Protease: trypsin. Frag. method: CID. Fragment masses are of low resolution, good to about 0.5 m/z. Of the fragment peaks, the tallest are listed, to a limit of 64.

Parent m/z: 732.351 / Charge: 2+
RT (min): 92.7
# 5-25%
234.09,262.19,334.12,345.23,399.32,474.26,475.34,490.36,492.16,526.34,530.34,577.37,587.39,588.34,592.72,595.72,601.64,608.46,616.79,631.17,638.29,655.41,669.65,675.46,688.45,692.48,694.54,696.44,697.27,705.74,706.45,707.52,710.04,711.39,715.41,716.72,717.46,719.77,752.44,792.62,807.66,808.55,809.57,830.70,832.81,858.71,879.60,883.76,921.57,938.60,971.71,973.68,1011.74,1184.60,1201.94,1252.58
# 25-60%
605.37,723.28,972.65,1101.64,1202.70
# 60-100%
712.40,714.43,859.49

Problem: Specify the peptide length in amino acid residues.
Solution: The peptide is 13 residues long.

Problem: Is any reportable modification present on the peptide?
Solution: Yes, the peptide has a heavy SILAC label on K13.

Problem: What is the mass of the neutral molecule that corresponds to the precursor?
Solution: It comes to 1462.687 Da, via (m/z − 1.00728) × 2.

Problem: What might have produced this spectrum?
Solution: NFTEIFGENEAGK(+8.01)
ID confidence: almost certain
Competing matches: none

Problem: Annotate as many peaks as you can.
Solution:
- b2, 262.19
- b3-H2O, 345.23
- b4-H2O, 474.26
- b4, 492.16
- y5, 526.34
- a5, 577.37
- b5-H2O, 587.39
- b5, 605.37
- y6-NH3, 638.29
- y6, 655.41
- y12^2, 675.46
- y7, 712.40
- precursor-H2O^2, 723.28
- b6, 752.44
- y8, 859.49
- b8, 938.60
- y9, 972.65
- y9 13C, 973.68
- y10, 1101.64
- y11-H2O, 1184.60
- y11, 1202.70
- b11, 1252.58